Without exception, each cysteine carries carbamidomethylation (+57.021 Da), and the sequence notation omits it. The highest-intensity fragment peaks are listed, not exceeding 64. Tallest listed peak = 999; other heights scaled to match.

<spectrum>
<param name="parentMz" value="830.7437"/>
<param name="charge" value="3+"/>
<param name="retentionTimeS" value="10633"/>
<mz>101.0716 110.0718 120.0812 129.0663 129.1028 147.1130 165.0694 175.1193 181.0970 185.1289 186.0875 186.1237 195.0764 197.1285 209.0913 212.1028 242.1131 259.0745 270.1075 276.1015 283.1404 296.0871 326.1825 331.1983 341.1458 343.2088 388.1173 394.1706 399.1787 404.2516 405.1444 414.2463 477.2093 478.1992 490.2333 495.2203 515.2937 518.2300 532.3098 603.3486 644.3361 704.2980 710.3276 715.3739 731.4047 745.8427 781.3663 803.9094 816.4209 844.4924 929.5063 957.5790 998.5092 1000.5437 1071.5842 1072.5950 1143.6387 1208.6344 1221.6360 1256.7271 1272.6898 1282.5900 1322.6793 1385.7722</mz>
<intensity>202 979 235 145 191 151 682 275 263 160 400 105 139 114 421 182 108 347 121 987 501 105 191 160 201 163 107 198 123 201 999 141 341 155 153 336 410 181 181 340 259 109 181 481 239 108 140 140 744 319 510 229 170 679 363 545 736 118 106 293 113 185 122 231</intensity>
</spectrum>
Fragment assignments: 175.1193 is y1 | 343.2088 is y3 | 414.2463 is y4 | 515.2937 is y5 | 644.3361 is y6 | 715.3739 is y7 | 816.4209 is y8 | 929.5063 is y9 | 1000.5437 is y10 | 1071.5842 is y11 | 1208.6344 is y12 | 1322.6793 is y13 | 803.9094 is y15^2 | 998.5092 is y18^2 | 209.0913 is b2 | 394.1706 is b4 | 495.2203 is b5 | 1282.5900 is b11 | 710.3276 is b12^2 | 745.8427 is b13^2 | 781.3663 is b14^2 | 326.1825 is y3-17 | 477.2093 is b5-18 | 181.0970 is a2 | 185.1289 is int AL | 186.0875 is int GQ | 283.1404 is int PGQ | 399.1787 is int HFN | 101.0716 is immonium Q | 110.0718 is immonium H | 120.0812 is immonium F
Match: [Gln->pyro-Glu]-QPGQTFELHFNHAALTAETAPAR
Probability: 99%
Runners-up: none
Modified residues: cyclisation to pyroglutamate on the N-terminus | Formula: C111H164N32O34 | Calculated mass: 2489.2088 Da | Precursor error: +0.2 ppm | Explained intensity: 52% | Bond coverage: 16 of 22 | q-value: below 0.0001 | Precursor neutral mass: 2489.209 Da | Residues the ladder does not order: Q1-P2, G3-Q4, F6-L8, H9-F10, P21-A22
Apparently also in the isolation window: M[Oxidation]QEIADILQAQGSLK [z=2] - 147.1130 is y1 | 276.1015 is b2 | 404.2516 is y4 | 405.1444 is b3 | 518.2300 is b4 | 532.3098 is y5 | 603.3486 is y6 | 731.4047 is y7 | 844.4924 is y8 | 957.5790 is y9 | 1072.5950 is y10 | 1143.6387 is y11 | 1256.7271 is y12 | 1385.7722 is y13

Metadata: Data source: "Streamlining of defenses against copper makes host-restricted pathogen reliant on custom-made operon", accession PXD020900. Species: Bordetella bronchiseptica. The sample: material: cells; medium: Stainer-Scholte medium. The enzyme used for digestion was trypsin. The mass spectrometer was Q Exactive.